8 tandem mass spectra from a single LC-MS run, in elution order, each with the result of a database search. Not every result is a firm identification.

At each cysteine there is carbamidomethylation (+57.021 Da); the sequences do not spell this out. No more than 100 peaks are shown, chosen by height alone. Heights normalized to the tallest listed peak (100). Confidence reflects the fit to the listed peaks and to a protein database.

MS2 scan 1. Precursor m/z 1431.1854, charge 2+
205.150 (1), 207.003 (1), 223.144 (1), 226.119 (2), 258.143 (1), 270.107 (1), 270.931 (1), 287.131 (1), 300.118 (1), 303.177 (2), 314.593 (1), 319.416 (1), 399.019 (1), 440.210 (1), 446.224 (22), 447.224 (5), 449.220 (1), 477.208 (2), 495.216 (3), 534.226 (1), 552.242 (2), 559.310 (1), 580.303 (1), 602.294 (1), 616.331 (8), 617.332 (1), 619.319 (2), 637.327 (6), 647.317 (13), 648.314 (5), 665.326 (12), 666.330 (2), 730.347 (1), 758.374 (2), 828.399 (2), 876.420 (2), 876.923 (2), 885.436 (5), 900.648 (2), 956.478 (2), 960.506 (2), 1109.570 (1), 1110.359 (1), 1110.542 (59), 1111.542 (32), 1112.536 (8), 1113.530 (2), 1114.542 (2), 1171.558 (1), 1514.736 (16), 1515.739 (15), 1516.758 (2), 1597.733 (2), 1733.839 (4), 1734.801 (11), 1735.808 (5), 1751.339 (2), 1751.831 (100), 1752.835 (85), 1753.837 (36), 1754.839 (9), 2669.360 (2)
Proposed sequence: no peptide assigned

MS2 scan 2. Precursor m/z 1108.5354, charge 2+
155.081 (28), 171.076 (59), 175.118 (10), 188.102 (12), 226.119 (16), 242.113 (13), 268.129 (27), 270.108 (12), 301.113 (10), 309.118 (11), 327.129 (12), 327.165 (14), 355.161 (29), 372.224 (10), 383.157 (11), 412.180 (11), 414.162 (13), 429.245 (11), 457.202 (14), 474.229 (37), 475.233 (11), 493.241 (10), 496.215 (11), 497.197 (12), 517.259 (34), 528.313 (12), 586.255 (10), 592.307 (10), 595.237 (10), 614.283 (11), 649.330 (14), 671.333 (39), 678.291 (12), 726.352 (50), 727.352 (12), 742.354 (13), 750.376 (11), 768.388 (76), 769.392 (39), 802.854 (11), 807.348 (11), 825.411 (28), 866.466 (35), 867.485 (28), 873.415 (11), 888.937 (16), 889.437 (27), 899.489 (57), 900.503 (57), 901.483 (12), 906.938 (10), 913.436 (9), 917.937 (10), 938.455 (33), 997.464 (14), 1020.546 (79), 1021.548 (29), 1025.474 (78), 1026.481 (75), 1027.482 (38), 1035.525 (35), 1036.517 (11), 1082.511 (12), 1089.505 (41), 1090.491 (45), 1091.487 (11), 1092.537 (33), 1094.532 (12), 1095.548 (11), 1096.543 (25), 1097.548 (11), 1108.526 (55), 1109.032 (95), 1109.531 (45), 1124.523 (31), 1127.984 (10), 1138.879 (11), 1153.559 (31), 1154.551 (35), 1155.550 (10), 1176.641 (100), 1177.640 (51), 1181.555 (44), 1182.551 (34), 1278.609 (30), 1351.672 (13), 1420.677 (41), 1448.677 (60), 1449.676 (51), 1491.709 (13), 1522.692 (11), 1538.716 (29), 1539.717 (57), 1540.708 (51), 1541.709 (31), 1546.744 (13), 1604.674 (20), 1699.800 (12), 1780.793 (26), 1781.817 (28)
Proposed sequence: GETGPAGRP[+15.9949]GEVGPP[+15.9949]GPPGP[+15.9949]AGEK (45%); else GETGPAGRP[+15.9949]GEVGPP[+15.9949]GPP[+15.9949]GPAGEK (25%); else none of these (30%)
The peaks do not settle the modification site.
Interpreted peaks (top candidate): 1109.03 is p++ isotope; 1025.47 is b11+; 768.39 is y8+; 1026.48 is b11+ isotope; 1448.68 is b16+; 1108.53 is p++; 1449.68 is b16+ isotope; 726.35 is b8+; 1109.53 is p++ 2nd isotope; 1181.56 is b13+; 1420.68 is a16+; 769.39 is y8+ isotope; 671.33 is y7+; 1027.48 is b11+ 2nd isotope; 1035.53 is y11+; 1154.55 is a13+ isotope; 517.26 is y5+; 1182.55 is b13+ isotope; 1092.54 is y12+; 938.46 is y10+; 1153.56 is a13+; 1124.52 is b12+; 1278.61 is b14+; 825.41 is y9+; 268.13 is internal GPP[+15.9949]; 1096.54 is a12+; 226.12 is internal GPA; 327.17 is internal TGPA; 997.46 is a11+; 242.11 is internal GP[+15.9949]A; 270.11 is b3-H2O+; 327.13 is b4-H2O+; 727.35 is b8+ isotope; 1699.80 is b19+; 1036.52 is y11+ isotope; 750.38 is y8-H2O+; 1097.55 is a12+ isotope; 906.94 is b20++; 493.24 is internal PPGP[+15.9949]AG; 1155.55 is a13+ 2nd isotope

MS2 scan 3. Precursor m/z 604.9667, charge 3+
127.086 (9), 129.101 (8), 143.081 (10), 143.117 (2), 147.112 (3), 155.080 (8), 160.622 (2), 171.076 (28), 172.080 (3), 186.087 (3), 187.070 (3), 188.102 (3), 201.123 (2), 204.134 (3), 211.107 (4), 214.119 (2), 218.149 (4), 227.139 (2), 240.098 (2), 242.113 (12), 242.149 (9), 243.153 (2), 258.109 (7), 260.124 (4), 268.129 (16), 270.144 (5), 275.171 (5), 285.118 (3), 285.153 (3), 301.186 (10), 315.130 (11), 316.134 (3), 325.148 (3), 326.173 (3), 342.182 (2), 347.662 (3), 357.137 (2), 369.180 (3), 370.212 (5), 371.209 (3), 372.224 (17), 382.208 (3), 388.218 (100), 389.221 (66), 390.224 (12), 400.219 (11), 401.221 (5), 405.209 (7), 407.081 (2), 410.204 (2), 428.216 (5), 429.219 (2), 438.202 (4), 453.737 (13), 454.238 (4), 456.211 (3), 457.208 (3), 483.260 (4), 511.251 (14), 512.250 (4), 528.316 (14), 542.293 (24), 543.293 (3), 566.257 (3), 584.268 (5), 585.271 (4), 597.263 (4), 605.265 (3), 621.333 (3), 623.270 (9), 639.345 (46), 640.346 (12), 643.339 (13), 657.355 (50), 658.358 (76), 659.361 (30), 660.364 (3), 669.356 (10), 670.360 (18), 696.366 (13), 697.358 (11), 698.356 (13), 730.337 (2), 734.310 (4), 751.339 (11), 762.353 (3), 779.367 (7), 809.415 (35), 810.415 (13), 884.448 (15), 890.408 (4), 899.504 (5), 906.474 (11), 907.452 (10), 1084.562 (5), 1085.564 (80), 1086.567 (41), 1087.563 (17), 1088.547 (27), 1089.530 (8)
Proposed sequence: VGPP[+15.9949]GPSGNAGPP[+15.9949]GPP[+15.9949]GPAGK (45%); else VGP[+15.9949]PGPSGNAGPP[+15.9949]GPP[+15.9949]GPAGK (15%); else VGPP[+15.9949]GPSGNAGPP[+15.9949]GPPGP[+15.9949]AGK (10%); else none of these (30%)
The peaks do not settle the modification site.
Interpreted peaks (top candidate): 639.35 is y7+; 809.42 is y9+; 542.29 is y6+; 372.22 is y4+; 268.13 is internal GPP[+15.9949]; 453.74 is y10++; 810.42 is y9+ isotope; 696.37 is y8+; 640.35 is y7+ isotope; 242.11 is internal GPS; 697.36 is y8+ isotope; 906.47 is y10+; 129.10 is a2+; 405.21 is y9++; 779.37 is b9+; 275.17 is y3+; 454.24 is y10++ isotope; 438.20 is internal P[+15.9949]GPP[+15.9949]G; 204.13 is y2+; 325.15 is internal GPP[+15.9949]G; 543.29 is y6+ isotope; 147.11 is y1+

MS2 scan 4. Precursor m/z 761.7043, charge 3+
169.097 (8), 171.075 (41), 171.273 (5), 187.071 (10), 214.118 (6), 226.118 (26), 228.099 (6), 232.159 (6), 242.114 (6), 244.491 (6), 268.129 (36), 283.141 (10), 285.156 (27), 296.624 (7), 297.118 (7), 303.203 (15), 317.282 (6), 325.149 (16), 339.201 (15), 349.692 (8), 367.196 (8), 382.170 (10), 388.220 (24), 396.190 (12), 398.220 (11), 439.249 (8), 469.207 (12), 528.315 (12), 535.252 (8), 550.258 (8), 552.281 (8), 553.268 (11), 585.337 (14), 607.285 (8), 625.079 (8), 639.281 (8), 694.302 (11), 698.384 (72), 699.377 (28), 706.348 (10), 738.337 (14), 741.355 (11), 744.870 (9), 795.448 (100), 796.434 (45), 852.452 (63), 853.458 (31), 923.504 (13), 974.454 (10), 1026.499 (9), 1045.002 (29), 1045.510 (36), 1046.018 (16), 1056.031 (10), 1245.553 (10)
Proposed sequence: GEGGPP[+15.9949]GVAGPP[+15.9949]GGSGPAGPP[+15.9949]GPQGVK (35%); else none of these (65%)
Interpreted peaks: 795.45 is y8+; 698.38 is y7+; 852.45 is y9+; 268.13 is internal GPP[+15.9949]; 853.46 is y9+ isotope; 699.38 is y7+ isotope; 285.16 is internal QGV; 226.12 is internal AGP; 325.15 is internal GGPP[+15.9949]; 303.20 is y3+; 585.34 is y6+; 738.34 is b9+; 923.50 is y10+; 528.32 is y5+; 396.19 is internal P[+15.9949]GPQ; 469.21 is internal PP[+15.9949]GGSG; 398.22 is y8++; 283.14 is internal GPQ; 187.07 is b2+; 1245.55 is b16-H2O+; 744.87 is y17++; 349.69 is y7++; 550.26 is internal PP[+15.9949]GPQG; 367.20 is internal PP[+15.9949]GV; 552.28 is internal P[+15.9949]GPQGV; 228.10 is internal P[+15.9949]GG; 242.11 is internal SGP

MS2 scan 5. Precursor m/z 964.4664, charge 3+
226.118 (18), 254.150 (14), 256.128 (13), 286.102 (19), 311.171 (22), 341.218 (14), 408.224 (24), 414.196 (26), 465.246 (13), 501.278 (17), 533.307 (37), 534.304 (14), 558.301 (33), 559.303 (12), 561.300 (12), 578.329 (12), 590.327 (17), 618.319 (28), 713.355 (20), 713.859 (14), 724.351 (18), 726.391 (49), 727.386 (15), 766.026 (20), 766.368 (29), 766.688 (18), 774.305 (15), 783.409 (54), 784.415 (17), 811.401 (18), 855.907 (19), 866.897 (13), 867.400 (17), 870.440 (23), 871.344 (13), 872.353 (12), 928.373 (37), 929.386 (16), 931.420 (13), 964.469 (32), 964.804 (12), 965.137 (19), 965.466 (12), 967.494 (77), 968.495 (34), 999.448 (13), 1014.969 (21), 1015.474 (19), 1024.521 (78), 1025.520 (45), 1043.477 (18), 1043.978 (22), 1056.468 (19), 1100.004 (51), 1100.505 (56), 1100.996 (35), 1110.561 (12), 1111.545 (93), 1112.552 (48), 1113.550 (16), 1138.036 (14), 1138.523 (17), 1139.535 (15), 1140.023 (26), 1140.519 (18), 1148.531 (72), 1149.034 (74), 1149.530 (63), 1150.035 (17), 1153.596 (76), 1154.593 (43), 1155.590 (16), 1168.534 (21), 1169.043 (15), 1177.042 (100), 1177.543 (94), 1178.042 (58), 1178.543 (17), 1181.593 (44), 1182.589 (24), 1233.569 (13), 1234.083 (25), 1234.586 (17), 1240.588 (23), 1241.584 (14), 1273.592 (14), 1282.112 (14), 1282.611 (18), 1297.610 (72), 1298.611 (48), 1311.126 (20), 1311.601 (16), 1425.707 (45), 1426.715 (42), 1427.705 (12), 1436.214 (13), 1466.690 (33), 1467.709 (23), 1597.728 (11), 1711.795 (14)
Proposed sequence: unidentified

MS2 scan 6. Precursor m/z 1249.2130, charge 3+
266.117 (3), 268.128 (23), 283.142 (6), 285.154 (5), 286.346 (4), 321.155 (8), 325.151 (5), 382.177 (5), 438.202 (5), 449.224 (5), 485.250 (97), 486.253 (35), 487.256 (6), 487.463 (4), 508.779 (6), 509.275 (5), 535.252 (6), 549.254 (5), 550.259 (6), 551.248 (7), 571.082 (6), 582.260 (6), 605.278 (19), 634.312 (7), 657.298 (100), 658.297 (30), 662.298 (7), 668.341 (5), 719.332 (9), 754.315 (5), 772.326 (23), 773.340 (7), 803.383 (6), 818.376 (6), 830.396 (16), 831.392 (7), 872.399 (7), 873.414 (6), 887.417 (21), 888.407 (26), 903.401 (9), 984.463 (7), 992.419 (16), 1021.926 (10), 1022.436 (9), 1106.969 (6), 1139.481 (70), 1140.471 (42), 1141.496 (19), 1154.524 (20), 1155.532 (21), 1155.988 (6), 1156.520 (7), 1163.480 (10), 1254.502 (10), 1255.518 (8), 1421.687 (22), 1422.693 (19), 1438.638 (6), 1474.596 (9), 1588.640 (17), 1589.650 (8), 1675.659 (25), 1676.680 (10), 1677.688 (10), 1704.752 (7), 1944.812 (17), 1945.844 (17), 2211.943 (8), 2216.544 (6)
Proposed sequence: GPQGHQGPAGPP[+15.9949]GP[+15.9949]P[+15.9949]GPP[+15.9949]GPP[+15.9949]GVSGGGYDFGYDGDFYR (45%); else GPQGHQGPAGPP[+15.9949]GPP[+15.9949]GP[+15.9949]P[+15.9949]GPP[+15.9949]GVSGGGYDFGYDGDFYR (25%); else none of these (30%)
The peaks do not settle the modification site.
Interpreted peaks (top candidate): 657.30 is y5+; 485.25 is y3+; 1139.48 is y9+; 1140.47 is y9+ isotope; 486.25 is y3+ isotope; 658.30 is y5+ isotope; 1675.66 is y15+; 772.33 is y6+; 268.13 is internal GPP[+15.9949]; 887.42 is b10+; 1155.53 is b13+ isotope; 1154.52 is b13+; 605.28 is b6+; 1944.81 is y18+; 1588.64 is y14+; 1945.84 is y18+ isotope; 992.42 is y8+; 830.40 is b9+; 1677.69 is y15+ 2nd isotope; 1254.50 is y10+; 1676.68 is y15+ isotope; 719.33 is b16++; 1474.60 is y12+; 1589.65 is y14+ isotope; 1255.52 is y10+ isotope; 2211.94 is y21+; 321.16 is y2-NH3+; 1156.52 is b27-NH3++; 551.25 is internal PP[+15.9949]GP[+15.9949]P[+15.9949]G; 831.39 is b9+ isotope; 984.46 is b11+; 634.31 is a7+; 773.34 is y6+ isotope; 1704.75 is b19+; 662.30 is b7+; 487.26 is y3+ 2nd isotope; 582.26 is y4-H2O+; 535.25 is internal P[+15.9949]GPP[+15.9949]GP; 283.14 is b3+; 325.15 is internal GPP[+15.9949]G; 754.32 is y6-H2O+; 438.20 is internal P[+15.9949]GPP[+15.9949]G; 549.25 is b12++; 266.12 is b3-NH3+

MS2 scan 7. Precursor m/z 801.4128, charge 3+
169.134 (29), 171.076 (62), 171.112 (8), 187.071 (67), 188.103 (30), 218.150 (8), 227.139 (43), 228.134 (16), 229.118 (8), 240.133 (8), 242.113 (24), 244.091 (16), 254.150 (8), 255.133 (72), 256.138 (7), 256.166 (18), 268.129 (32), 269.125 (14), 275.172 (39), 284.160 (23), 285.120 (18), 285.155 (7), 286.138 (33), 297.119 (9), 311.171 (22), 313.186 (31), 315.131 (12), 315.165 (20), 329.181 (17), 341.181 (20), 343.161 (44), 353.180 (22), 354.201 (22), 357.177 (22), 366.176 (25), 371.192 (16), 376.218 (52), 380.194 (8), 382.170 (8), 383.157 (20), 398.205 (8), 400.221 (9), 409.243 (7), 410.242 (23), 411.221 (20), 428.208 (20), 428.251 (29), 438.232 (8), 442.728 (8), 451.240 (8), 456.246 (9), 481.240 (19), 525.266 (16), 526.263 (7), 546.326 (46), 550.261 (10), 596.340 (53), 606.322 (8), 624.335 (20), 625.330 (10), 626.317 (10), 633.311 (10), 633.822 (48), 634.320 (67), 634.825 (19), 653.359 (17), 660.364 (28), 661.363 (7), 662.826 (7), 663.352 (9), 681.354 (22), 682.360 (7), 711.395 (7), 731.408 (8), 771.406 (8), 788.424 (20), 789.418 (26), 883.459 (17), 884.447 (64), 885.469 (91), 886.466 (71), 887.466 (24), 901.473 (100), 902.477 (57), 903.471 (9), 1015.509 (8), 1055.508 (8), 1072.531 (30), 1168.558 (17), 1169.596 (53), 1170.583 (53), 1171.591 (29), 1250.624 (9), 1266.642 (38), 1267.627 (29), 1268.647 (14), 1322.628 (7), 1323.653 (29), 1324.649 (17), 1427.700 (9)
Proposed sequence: GEVGLP[+15.9949]GLSGPVGPPGNP[+15.9949]GANGLTGAK (70%); else none of these (30%)
Interpreted peaks: 901.47 is y10+; 634.32 is y14++ isotope; 187.07 is b2+; 884.45 is y10-NH3+; 902.48 is y10+ isotope; 1169.60 is y13+; 1170.58 is y13+ isotope; 376.22 is y4+; 633.82 is y14++; 546.33 is y6+; 343.16 is b4+; 275.17 is y3+; 1266.64 is y14+; 286.14 is b3+; 268.13 is b3-H2O+; 1072.53 is y12+; 1323.65 is y15+; 428.25 is a5+; 1267.63 is y14+ isotope; 1171.59 is y13+ 2nd isotope; 660.36 is y7+; 366.18 is internal PPGN; 242.11 is internal SGP; 284.16 is internal GLP[+15.9949]; 311.17 is internal GPVG; 341.18 is internal GLP[+15.9949]G; 428.21 is internal P[+15.9949]GLSG; 315.17 is a4+; 788.42 is y9+; 634.83 is y14++ 2nd isotope; 285.12 is internal GNP[+15.9949]; 329.18 is internal GLTG; 1324.65 is y15+ isotope; 883.46 is b10+; 371.19 is internal P[+15.9949]GLS; 525.27 is internal P[+15.9949]GLSGP; 1268.65 is y14+ 2nd isotope; 269.13 is internal PGN; 626.32 is b7+; 456.25 is b5+; 903.47 is y10+ 2nd isotope; 382.17 is internal PGNP[+15.9949]; 218.15 is y2+; 442.73 is y10-NH3++; 254.15 is internal GPV; 771.41 is y9-NH3+; 451.24 is y10++; 1015.51 is y11+; 1055.51 is y12-NH3+; 731.41 is y8+; 438.23 is b5-H2O+; 661.36 is y7+ isotope; 526.26 is internal P[+15.9949]GANGL; 285.16 is internal NGL

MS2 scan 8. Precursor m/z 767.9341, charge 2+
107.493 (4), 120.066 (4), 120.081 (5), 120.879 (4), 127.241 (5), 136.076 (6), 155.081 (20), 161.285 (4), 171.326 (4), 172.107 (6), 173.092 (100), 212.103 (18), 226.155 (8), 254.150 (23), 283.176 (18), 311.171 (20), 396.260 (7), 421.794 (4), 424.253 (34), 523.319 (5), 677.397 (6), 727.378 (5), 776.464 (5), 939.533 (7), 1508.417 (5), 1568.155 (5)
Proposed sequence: VPGVGLPGVYPGGVLPG (90%)
Modified residues: none; Mass error: -1.2 ppm
Interpreted peaks: 173.09 is y2+; 424.25 is internal PGVGL; 254.15 is b3+; 311.17 is internal PGVG; 155.08 is y2-H2O+; 212.10 is internal PGG; 226.16 is a3+; 939.53 is b10+; 136.08 is immonium Y; 677.40 is b8+; 776.46 is b9+; 523.32 is b6+

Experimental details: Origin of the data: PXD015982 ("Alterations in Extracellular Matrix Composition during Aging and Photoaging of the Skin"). The sample is from Homo sapiens. Conditions of this sample: material: skin, inner arm (sun-protected); extract: insoluble ECM fraction (CNBr digest). Digestion enzyme: trypsin. Acquisition: HCD on LTQ Orbitrap Velos.